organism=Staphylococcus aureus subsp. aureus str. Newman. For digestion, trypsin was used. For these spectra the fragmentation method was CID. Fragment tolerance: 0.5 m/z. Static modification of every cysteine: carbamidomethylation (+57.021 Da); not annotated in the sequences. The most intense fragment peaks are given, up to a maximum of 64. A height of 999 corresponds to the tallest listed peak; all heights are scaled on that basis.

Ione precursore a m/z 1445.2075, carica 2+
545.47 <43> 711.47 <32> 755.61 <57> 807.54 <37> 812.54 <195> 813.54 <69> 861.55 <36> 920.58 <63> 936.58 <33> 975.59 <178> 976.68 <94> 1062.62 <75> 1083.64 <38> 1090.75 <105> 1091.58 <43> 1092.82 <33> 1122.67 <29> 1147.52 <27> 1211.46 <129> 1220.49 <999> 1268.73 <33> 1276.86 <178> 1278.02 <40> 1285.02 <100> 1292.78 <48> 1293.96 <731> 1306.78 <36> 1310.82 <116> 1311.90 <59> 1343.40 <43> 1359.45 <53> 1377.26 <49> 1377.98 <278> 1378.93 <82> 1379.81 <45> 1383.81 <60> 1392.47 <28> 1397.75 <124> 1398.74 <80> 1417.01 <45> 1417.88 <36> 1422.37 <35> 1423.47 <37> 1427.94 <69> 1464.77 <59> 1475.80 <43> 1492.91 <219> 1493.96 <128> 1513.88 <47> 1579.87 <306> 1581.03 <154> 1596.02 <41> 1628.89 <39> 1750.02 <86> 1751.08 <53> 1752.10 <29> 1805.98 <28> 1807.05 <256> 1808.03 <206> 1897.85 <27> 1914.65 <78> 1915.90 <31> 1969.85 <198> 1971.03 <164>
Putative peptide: GFVFPGSDIYGGLSN[Deamidated]TWDYGPLGVELK (0.95)
Elemental formula: C136H193N29O41
Calculated mass: 2888.3909 Da
Mass error: +3.3 ppm
Matched intensity: 85%
Backbone bonds with an ion: 17 of 26
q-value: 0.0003
Measured neutral mass: 2888.400 Da
Order not fixed by the main ion series: P5-D8, G12-L13, P21-L22, G23-K27
Marked peaks: 545.47 is y5 | 755.61 is y7 | 807.54 is b8 | 812.54 is y8 | 813.54 is y8 iso1 | 920.58 is b9 | 975.59 is y9 | 976.68 is y9 iso1 | 1083.64 is b10 | 1090.75 is y10 | 1091.58 is y10 iso1 | 1122.67 is b11-H2O | 1211.46 is y23-H2O++ | 1220.49 is y23++ | 1276.86 is y11 | 1278.02 is y11 iso1 | 1285.02 is y24-H2O++ | 1292.78 is b13-H2O | 1293.96 is y24++ | 1310.82 is b13 | 1311.90 is b13 iso1 | 1343.40 is y25++ | 1377.98 is y12 | 1378.93 is y12 iso1 | 1397.75 is b14 | 1398.74 is b14 iso1 | 1417.01 is y26++ | 1475.80 is y13-NH3 | 1492.91 is y13 | 1493.96 is y13 iso1 | 1579.87 is y14 | 1581.03 is y14 iso1 | 1596.02 is b16-H2O | 1750.02 is y16 | 1751.08 is y16 iso1 | 1807.05 is y17 | 1808.03 is y17 iso1 | 1897.85 is b18-NH3 | 1969.85 is y18 | 1971.03 is y18 iso1